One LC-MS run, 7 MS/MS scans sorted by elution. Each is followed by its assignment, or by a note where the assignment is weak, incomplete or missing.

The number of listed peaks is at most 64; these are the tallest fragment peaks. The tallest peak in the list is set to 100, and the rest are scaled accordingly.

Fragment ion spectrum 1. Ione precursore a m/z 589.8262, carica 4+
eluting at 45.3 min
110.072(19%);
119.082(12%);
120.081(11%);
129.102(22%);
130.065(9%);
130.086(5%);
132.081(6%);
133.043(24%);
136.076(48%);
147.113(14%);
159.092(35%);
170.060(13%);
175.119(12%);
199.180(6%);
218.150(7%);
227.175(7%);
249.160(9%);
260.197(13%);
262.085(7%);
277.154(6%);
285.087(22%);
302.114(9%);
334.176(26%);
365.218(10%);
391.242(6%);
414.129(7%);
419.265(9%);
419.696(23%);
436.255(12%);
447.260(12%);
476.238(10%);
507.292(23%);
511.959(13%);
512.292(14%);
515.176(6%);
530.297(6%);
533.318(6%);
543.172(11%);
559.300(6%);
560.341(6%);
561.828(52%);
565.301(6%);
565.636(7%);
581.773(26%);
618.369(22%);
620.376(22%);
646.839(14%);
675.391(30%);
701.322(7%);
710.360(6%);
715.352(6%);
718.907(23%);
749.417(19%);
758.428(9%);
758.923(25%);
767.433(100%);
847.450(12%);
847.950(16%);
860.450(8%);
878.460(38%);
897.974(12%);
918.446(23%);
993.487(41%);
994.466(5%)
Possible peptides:
1. LGYILTC[Carbamidomethyl]PSNLGTGLRAGVHVR picked at isotope +2, almost certain
Molecular formula: C103H172N32O29S; Backbone bonds with an ion: 11 of 21; Taxon: Homo sapiens
Explained peaks:
110.072(19%) = imm H;
119.082(12%) = unassigned;
120.081(11%) = unassigned;
129.102(22%) = unassigned;
130.065(9%) = unassigned;
130.086(5%) = unassigned;
132.081(6%) = unassigned;
133.043(24%) = imm C(cam);
136.076(48%) = imm Y;
147.113(14%) = unassigned;
159.092(35%) = unassigned;
170.060(13%) = unassigned;
175.119(12%) = y(1);
199.180(6%) = internal IL-CO;
218.150(7%) = unassigned;
227.175(7%) = internal IL;
249.160(9%) = internal YI-CO;
260.197(13%) = unassigned;
262.085(7%) = internal TC[Carbamidomethyl];
277.154(6%) = internal YI;
285.087(22%) = unassigned;
302.114(9%) = unassigned;
334.176(26%) = b(3);
365.218(10%) = unassigned;
391.242(6%) = unassigned;
414.129(7%) = unassigned;
419.265(9%) = a(4);
419.696(23%) = unassigned;
436.255(12%) = unassigned;
447.260(12%) = b(4);
476.238(10%) = unassigned;
507.292(23%) = unassigned;
511.959(13%) = y(15)+++;
512.292(14%) = y(15)+++ isotope;
515.176(6%) = unassigned;
530.297(6%) = unassigned;
533.318(6%) = y(10)++;
543.172(11%) = unassigned;
559.300(6%) = unassigned;
560.341(6%) = b(5);
561.828(52%) = y(11)++;
565.301(6%) = y(16)+++;
565.636(7%) = y(16)+++ isotope;
581.773(26%) = unassigned;
618.369(22%) = y(12)++;
620.376(22%) = unassigned;
646.839(14%) = unassigned;
675.391(30%) = y(13)++;
701.322(7%) = unassigned;
710.360(6%) = unassigned;
715.352(6%) = unassigned;
718.907(23%) = y(14)++;
749.417(19%) = unassigned;
758.428(9%) = y(15)-H2O++;
758.923(25%) = y(15)-NH3++;
767.433(100%) = y(15)++;
847.450(12%) = y(16)++;
847.950(16%) = y(16)++ isotope;
860.450(8%) = unassigned;
878.460(38%) = unassigned;
897.974(12%) = y(17)++;
918.446(23%) = unassigned;
993.487(41%) = unassigned;
994.466(5%) = unassigned

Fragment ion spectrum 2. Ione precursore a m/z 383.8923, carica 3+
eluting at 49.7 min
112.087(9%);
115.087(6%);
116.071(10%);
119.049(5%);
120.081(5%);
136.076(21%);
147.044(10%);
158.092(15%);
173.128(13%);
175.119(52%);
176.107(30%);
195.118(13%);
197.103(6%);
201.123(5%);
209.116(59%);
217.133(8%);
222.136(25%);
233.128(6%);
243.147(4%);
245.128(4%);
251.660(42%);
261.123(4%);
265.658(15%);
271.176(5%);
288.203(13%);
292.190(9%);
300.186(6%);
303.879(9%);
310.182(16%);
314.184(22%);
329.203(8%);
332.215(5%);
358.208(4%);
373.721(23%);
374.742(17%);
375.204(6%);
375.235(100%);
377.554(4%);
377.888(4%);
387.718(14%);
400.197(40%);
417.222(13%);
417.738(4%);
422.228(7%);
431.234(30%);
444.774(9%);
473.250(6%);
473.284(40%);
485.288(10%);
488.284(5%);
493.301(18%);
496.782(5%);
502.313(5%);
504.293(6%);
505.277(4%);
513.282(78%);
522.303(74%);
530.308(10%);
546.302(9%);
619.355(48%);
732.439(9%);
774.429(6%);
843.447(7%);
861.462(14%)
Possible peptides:
1. M[Oxidation]LRLPTVFR picked at isotope +1, highly likely
Molecular formula: C52H89N15O12S; Backbone bonds with an ion: 5 of 8; Taxon: Homo sapiens
Explained peaks:
112.087(9%) = imm R-NH3;
115.087(6%) = unassigned;
116.071(10%) = unassigned;
119.049(5%) = unassigned;
120.081(5%) = imm F;
136.076(21%) = unassigned;
147.044(10%) = unassigned;
158.092(15%) = y(1)-NH3;
173.128(13%) = internal TV-CO;
175.119(52%) = y(1);
176.107(30%) = unassigned;
195.118(13%) = unassigned;
197.103(6%) = unassigned;
201.123(5%) = internal TV;
209.116(59%) = b(3)++;
217.133(8%) = unassigned;
222.136(25%) = unassigned;
233.128(6%) = a(2);
243.147(4%) = unassigned;
245.128(4%) = unassigned;
251.660(42%) = unassigned;
261.123(4%) = b(2);
265.658(15%) = b(4)++;
271.176(5%) = unassigned;
288.203(13%) = unassigned;
292.190(9%) = unassigned;
300.186(6%) = unassigned;
303.879(9%) = unassigned;
310.182(16%) = y(5)++;
314.184(22%) = b(5)++;
329.203(8%) = unassigned;
332.215(5%) = unassigned;
358.208(4%) = y(6)-NH3++;
373.721(23%) = unassigned;
374.742(17%) = unassigned;
375.204(6%) = unassigned;
375.235(100%) = unassigned;
377.554(4%) = precursor-H2O+++;
377.888(4%) = precursor-NH3+++;
387.718(14%) = unassigned;
400.197(40%) = b(3)-NH3;
417.222(13%) = b(3);
417.738(4%) = unassigned;
422.228(7%) = unassigned;
431.234(30%) = unassigned;
444.774(9%) = y(7)++;
473.250(6%) = unassigned;
473.284(40%) = unassigned;
485.288(10%) = unassigned;
488.284(5%) = unassigned;
493.301(18%) = unassigned;
496.782(5%) = unassigned;
502.313(5%) = a(4);
504.293(6%) = y(4)-H2O;
505.277(4%) = y(4)-NH3;
513.282(78%) = b(4)-NH3;
522.303(74%) = y(4);
530.308(10%) = b(4);
546.302(9%) = unassigned;
619.355(48%) = y(5);
732.439(9%) = y(6);
774.429(6%) = unassigned;
843.447(7%) = unassigned;
861.462(14%) = unassigned

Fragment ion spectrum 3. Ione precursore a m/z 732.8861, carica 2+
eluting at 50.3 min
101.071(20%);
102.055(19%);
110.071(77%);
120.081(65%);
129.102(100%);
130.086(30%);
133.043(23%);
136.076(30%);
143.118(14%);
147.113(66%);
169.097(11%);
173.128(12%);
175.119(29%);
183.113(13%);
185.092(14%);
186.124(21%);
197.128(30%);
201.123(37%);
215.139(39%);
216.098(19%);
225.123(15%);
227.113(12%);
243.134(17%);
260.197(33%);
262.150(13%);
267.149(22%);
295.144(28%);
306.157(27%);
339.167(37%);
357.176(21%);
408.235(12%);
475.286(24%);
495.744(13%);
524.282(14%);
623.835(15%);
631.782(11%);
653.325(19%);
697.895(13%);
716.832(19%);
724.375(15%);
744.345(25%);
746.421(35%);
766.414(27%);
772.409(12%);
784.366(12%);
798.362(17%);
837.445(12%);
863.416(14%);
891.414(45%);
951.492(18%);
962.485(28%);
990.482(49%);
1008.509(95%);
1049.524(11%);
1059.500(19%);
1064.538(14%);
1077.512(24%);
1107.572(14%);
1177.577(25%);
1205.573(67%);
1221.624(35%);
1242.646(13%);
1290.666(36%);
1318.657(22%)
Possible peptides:
1. SRFW[Trp->Kynurenin]YFVSQLK, highly likely
Molecular formula: C71H101N17O17; Precursor error: +1.0 ppm; Backbone bonds with an ion: 7 of 10; Taxon: Homo sapiens
Explained peaks:
101.071(20%) = imm Q;
102.055(19%) = unassigned;
110.071(77%) = unassigned;
120.081(65%) = imm F;
129.102(100%) = y(1)-H2O;
130.086(30%) = y(1)-NH3;
133.043(23%) = unassigned;
136.076(30%) = imm Y;
143.118(14%) = unassigned;
147.113(66%) = y(1);
169.097(11%) = unassigned;
173.128(12%) = unassigned;
175.119(29%) = unassigned;
183.113(13%) = unassigned;
185.092(14%) = unassigned;
186.124(21%) = unassigned;
197.128(30%) = unassigned;
201.123(37%) = unassigned;
215.139(39%) = unassigned;
216.098(19%) = unassigned;
225.123(15%) = unassigned;
227.113(12%) = b(2)-NH3;
243.134(17%) = unassigned;
260.197(33%) = y(2);
262.150(13%) = unassigned;
267.149(22%) = unassigned;
295.144(28%) = unassigned;
306.157(27%) = unassigned;
339.167(37%) = unassigned;
357.176(21%) = unassigned;
408.235(12%) = unassigned;
475.286(24%) = y(4);
495.744(13%) = b(7)++;
524.282(14%) = unassigned;
623.835(15%) = unassigned;
631.782(11%) = unassigned;
653.325(19%) = unassigned;
697.895(13%) = unassigned;
716.832(19%) = unassigned;
724.375(15%) = precursor-NH3++;
744.345(25%) = b(5);
746.421(35%) = unassigned;
766.414(27%) = unassigned;
772.409(12%) = unassigned;
784.366(12%) = unassigned;
798.362(17%) = unassigned;
837.445(12%) = unassigned;
863.416(14%) = a(6);
891.414(45%) = b(6);
951.492(18%) = unassigned;
962.485(28%) = a(7);
990.482(49%) = b(7);
1008.509(95%) = unassigned;
1049.524(11%) = a(8);
1059.500(19%) = b(8)-H2O;
1064.538(14%) = unassigned;
1077.512(24%) = b(8);
1107.572(14%) = unassigned;
1177.577(25%) = a(9);
1205.573(67%) = b(9);
1221.624(35%) = y(9);
1242.646(13%) = unassigned;
1290.666(36%) = a(10);
1318.657(22%) = b(10)

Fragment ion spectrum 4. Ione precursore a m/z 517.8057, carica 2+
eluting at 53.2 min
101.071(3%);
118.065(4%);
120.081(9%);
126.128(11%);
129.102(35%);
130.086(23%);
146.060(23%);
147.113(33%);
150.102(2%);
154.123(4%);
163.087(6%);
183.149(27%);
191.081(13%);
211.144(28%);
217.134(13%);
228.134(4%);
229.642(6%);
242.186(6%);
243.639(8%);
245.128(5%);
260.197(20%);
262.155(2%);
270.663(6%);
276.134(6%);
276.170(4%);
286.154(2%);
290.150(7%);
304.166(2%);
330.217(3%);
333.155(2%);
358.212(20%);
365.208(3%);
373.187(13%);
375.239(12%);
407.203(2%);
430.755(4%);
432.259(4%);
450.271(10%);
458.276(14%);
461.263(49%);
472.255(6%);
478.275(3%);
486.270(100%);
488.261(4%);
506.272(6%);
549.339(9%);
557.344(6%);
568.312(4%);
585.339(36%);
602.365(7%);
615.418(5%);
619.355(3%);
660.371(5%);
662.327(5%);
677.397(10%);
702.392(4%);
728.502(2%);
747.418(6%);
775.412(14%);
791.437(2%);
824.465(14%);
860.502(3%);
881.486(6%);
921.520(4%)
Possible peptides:
1. LKDW[Trp->Kynurenin]LISR, about even
Explained peaks:
101.071(3%) = unassigned;
118.065(4%) = unassigned;
120.081(9%) = unassigned;
126.128(11%) = unassigned;
129.102(35%) = unassigned;
130.086(23%) = unassigned;
146.060(23%) = unassigned;
147.113(33%) = unassigned;
150.102(2%) = unassigned;
154.123(4%) = unassigned;
163.087(6%) = unassigned;
183.149(27%) = unassigned;
191.081(13%) = unassigned;
211.144(28%) = unassigned;
217.134(13%) = unassigned;
228.134(4%) = unassigned;
229.642(6%) = unassigned;
242.186(6%) = b(2);
243.639(8%) = unassigned;
245.128(5%) = y(2)-NH3;
260.197(20%) = unassigned;
262.155(2%) = y(2);
270.663(6%) = unassigned;
276.134(6%) = unassigned;
276.170(4%) = unassigned;
286.154(2%) = unassigned;
290.150(7%) = unassigned;
304.166(2%) = unassigned;
330.217(3%) = unassigned;
333.155(2%) = unassigned;
358.212(20%) = y(3)-NH3;
365.208(3%) = unassigned;
373.187(13%) = unassigned;
375.239(12%) = y(3);
407.203(2%) = unassigned;
430.755(4%) = b(7)++;
432.259(4%) = unassigned;
450.271(10%) = unassigned;
458.276(14%) = unassigned;
461.263(49%) = y(7)++;
472.255(6%) = unassigned;
478.275(3%) = unassigned;
486.270(100%) = unassigned;
488.261(4%) = unassigned;
506.272(6%) = unassigned;
549.339(9%) = unassigned;
557.344(6%) = unassigned;
568.312(4%) = unassigned;
585.339(36%) = unassigned;
602.365(7%) = unassigned;
615.418(5%) = unassigned;
619.355(3%) = unassigned;
660.371(5%) = b(5);
662.327(5%) = unassigned;
677.397(10%) = unassigned;
702.392(4%) = unassigned;
728.502(2%) = unassigned;
747.418(6%) = unassigned;
775.412(14%) = y(6)-H2O;
791.437(2%) = unassigned;
824.465(14%) = unassigned;
860.502(3%) = b(7);
881.486(6%) = unassigned;
921.520(4%) = y(7)

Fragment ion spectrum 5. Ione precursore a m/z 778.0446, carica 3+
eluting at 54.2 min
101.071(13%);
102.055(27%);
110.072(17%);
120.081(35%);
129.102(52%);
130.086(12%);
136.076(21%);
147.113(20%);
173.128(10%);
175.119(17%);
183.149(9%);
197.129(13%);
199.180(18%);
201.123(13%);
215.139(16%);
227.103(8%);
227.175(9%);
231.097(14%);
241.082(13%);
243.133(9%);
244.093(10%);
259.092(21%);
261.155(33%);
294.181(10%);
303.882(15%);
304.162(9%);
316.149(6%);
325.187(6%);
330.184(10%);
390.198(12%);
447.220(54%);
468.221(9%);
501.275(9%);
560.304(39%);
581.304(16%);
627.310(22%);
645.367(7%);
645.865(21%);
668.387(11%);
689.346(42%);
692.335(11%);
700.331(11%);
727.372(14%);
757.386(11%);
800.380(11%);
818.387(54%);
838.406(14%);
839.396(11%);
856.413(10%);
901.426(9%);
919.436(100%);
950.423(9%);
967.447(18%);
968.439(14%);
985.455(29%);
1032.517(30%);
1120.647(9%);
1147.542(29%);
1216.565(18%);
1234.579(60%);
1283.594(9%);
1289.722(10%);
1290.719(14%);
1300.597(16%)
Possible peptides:
1. ENKNLQEEISDLTEQ[Deamidated]LGEGGK, almost certain
Molecular formula: C96H158N26O41; Precursor error: +1.8 ppm; Backbone bonds with an ion: 15 of 20; Taxon: Homo sapiens
Explained peaks:
101.071(13%) = imm Q;
102.055(27%) = a(1);
110.072(17%) = unassigned;
120.081(35%) = unassigned;
129.102(52%) = y(1)-H2O;
130.086(12%) = y(1)-NH3;
136.076(21%) = unassigned;
147.113(20%) = y(1);
173.128(10%) = internal IS-CO;
175.119(17%) = unassigned;
183.149(9%) = unassigned;
197.129(13%) = internal LT-H2O;
199.180(18%) = unassigned;
201.123(13%) = internal IS;
215.139(16%) = internal LT;
227.103(8%) = unassigned;
227.175(9%) = unassigned;
231.097(14%) = internal TE;
241.082(13%) = internal EE-H2O;
243.133(9%) = internal EI;
244.093(10%) = b(2);
259.092(21%) = internal EE;
261.155(33%) = y(3);
294.181(10%) = unassigned;
303.882(15%) = unassigned;
304.162(9%) = unassigned;
316.149(6%) = internal ISD;
325.187(6%) = unassigned;
330.184(10%) = unassigned;
390.198(12%) = y(4);
447.220(54%) = y(5);
468.221(9%) = b(4)-H2O;
501.275(9%) = unassigned;
560.304(39%) = y(6);
581.304(16%) = b(5)-H2O;
627.310(22%) = unassigned;
645.367(7%) = unassigned;
645.865(21%) = unassigned;
668.387(11%) = unassigned;
689.346(42%) = y(7);
692.335(11%) = unassigned;
700.331(11%) = unassigned;
727.372(14%) = b(6);
757.386(11%) = unassigned;
800.380(11%) = y(8)-H2O;
818.387(54%) = y(8);
838.406(14%) = b(7)-H2O;
839.396(11%) = b(7)-NH3;
856.413(10%) = b(7);
901.426(9%) = y(9)-H2O;
919.436(100%) = y(9);
950.423(9%) = unassigned;
967.447(18%) = b(8)-H2O;
968.439(14%) = b(8)-NH3;
985.455(29%) = b(8);
1032.517(30%) = y(10);
1120.647(9%) = unassigned;
1147.542(29%) = y(11);
1216.565(18%) = y(12)-H2O;
1234.579(60%) = y(12);
1283.594(9%) = unassigned;
1289.722(10%) = unassigned;
1290.719(14%) = unassigned;
1300.597(16%) = b(11)

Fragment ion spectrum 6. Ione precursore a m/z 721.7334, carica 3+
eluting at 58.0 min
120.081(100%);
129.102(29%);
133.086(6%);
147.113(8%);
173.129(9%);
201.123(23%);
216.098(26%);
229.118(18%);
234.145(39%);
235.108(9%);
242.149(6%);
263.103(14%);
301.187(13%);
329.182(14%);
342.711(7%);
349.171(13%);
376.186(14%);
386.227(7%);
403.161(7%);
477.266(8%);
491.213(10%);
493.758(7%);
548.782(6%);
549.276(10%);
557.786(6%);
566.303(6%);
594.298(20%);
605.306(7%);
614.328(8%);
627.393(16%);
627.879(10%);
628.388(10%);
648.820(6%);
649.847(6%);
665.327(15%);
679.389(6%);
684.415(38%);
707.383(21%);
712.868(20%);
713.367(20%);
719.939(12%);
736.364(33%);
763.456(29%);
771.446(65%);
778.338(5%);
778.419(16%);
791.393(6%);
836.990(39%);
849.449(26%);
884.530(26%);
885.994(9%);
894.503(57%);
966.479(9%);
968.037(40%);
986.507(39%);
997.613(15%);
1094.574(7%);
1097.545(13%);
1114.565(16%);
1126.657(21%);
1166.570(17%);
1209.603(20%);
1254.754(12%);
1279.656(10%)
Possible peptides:
1. [Formyl]-SIFDFSALKELLSGPNRLK, more likely than not
2. S[Formyl]IFDFSALKELLSGPNRLK, less likely
Taxon: Homo sapiens
Explained peaks, taking the likeliest candidate:
120.081(100%) = imm F;
129.102(29%) = y(1)-H2O;
133.086(6%) = unassigned;
147.113(8%) = y(1);
173.129(9%) = unassigned;
201.123(23%) = a(2);
216.098(26%) = unassigned;
229.118(18%) = b(2);
234.145(39%) = unassigned;
235.108(9%) = internal FS;
242.149(6%) = unassigned;
263.103(14%) = internal FD;
301.187(13%) = unassigned;
329.182(14%) = unassigned;
342.711(7%) = y(6)++;
349.171(13%) = unassigned;
376.186(14%) = b(3);
386.227(7%) = y(7)++;
403.161(7%) = unassigned;
477.266(8%) = unassigned;
491.213(10%) = b(4);
493.758(7%) = unassigned;
548.782(6%) = unassigned;
549.276(10%) = unassigned;
557.786(6%) = unassigned;
566.303(6%) = unassigned;
594.298(20%) = unassigned;
605.306(7%) = unassigned;
614.328(8%) = unassigned;
627.393(16%) = y(5);
627.879(10%) = y(11)++;
628.388(10%) = unassigned;
648.820(6%) = unassigned;
649.847(6%) = unassigned;
665.327(15%) = unassigned;
679.389(6%) = unassigned;
684.415(38%) = y(6);
707.383(21%) = unassigned;
712.868(20%) = unassigned;
713.367(20%) = unassigned;
719.939(12%) = y(13)++;
736.364(33%) = unassigned;
763.456(29%) = y(14)++;
771.446(65%) = y(7);
778.338(5%) = b(7)-H2O;
778.419(16%) = unassigned;
791.393(6%) = unassigned;
836.990(39%) = y(15)++;
849.449(26%) = unassigned;
884.530(26%) = y(8);
885.994(9%) = y(16)-NH3++;
894.503(57%) = y(16)++;
966.479(9%) = unassigned;
968.037(40%) = y(17)++;
986.507(39%) = unassigned;
997.613(15%) = y(9);
1094.574(7%) = unassigned;
1097.545(13%) = unassigned;
1114.565(16%) = unassigned;
1126.657(21%) = y(10);
1166.570(17%) = b(10);
1209.603(20%) = unassigned;
1254.754(12%) = y(11);
1279.656(10%) = b(11)

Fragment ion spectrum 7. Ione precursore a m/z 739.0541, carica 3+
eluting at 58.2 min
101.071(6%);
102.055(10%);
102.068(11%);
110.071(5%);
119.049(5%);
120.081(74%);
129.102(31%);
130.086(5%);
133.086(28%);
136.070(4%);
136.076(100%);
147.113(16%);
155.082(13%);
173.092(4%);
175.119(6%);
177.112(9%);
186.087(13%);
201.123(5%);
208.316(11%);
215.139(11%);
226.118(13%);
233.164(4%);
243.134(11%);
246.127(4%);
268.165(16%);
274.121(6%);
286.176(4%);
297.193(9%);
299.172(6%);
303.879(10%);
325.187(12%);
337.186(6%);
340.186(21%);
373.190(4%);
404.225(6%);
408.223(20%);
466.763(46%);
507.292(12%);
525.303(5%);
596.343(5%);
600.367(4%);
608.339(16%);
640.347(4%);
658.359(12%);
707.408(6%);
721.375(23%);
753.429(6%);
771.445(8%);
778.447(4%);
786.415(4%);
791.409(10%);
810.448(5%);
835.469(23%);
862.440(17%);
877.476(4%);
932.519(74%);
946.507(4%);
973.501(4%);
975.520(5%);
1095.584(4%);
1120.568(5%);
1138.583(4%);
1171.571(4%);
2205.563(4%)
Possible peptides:
1. ATLVC[Carbamidomethyl]LISDFYPGAVTVAW[Trp->Kynurenin]K, highly likely
Molecular formula: C103H159N23O29S; Precursor error: +0.4 ppm; Backbone bonds with an ion: 15 of 19
Explained peaks:
101.071(6%) = unassigned;
102.055(10%) = unassigned;
102.068(11%) = unassigned;
110.071(5%) = unassigned;
119.049(5%) = unassigned;
120.081(74%) = imm F;
129.102(31%) = y(1)-H2O;
130.086(5%) = y(1)-NH3;
133.086(28%) = unassigned;
136.070(4%) = unassigned;
136.076(100%) = imm Y;
147.113(16%) = y(1);
155.082(13%) = b(2)-H2O;
173.092(4%) = b(2);
175.119(6%) = unassigned;
177.112(9%) = unassigned;
186.087(13%) = unassigned;
201.123(5%) = internal IS;
208.316(11%) = unassigned;
215.139(11%) = internal TL;
226.118(13%) = internal PGA;
233.164(4%) = unassigned;
243.134(11%) = unassigned;
246.127(4%) = internal C[Carbamidomethyl]L-CO;
268.165(16%) = b(3)-H2O;
274.121(6%) = internal C[Carbamidomethyl]L;
286.176(4%) = b(3);
297.193(9%) = unassigned;
299.172(6%) = unassigned;
303.879(10%) = unassigned;
325.187(12%) = internal PGAV;
337.186(6%) = y(2);
340.186(21%) = unassigned;
373.190(4%) = internal LVC[Carbamidomethyl];
404.225(6%) = unassigned;
408.223(20%) = y(3);
466.763(46%) = y(9)++;
507.292(12%) = y(4);
525.303(5%) = internal PGAVTV;
596.343(5%) = unassigned;
600.367(4%) = unassigned;
608.339(16%) = y(5);
640.347(4%) = b(6)-H2O;
658.359(12%) = b(6);
707.408(6%) = y(6);
721.375(23%) = unassigned;
753.429(6%) = b(7)-H2O;
771.445(8%) = b(7);
778.447(4%) = y(7);
786.415(4%) = unassigned;
791.409(10%) = unassigned;
810.448(5%) = unassigned;
835.469(23%) = y(8);
862.440(17%) = unassigned;
877.476(4%) = unassigned;
932.519(74%) = y(9);
946.507(4%) = unassigned;
973.501(4%) = b(9);
975.520(5%) = unassigned;
1095.584(4%) = y(10);
1120.568(5%) = b(10);
1138.583(4%) = unassigned;
1171.571(4%) = unassigned;
2205.563(4%) = unassigned

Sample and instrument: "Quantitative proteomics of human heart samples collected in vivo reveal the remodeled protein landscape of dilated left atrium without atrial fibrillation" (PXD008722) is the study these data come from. Sample origin: Homo sapiens. Deep label-free proteomics of cardiac biopsies taken during mitral valve surgery from patients with mitral valve regurgitation and dilated left atrium but no atrial fibrillation, comparing right atrium, left atrium and left ventricle. These runs cover only right atrial biopsies from three individuals, each pre-fractionated into 12 high-pH fractions. Conditions of this sample: material: right atrium biopsy; clinical group: mitral valve regurgitation; fraction: 7. Proteolysis: trypsin. Fragmentation: HCD; instrument: Q Exactive.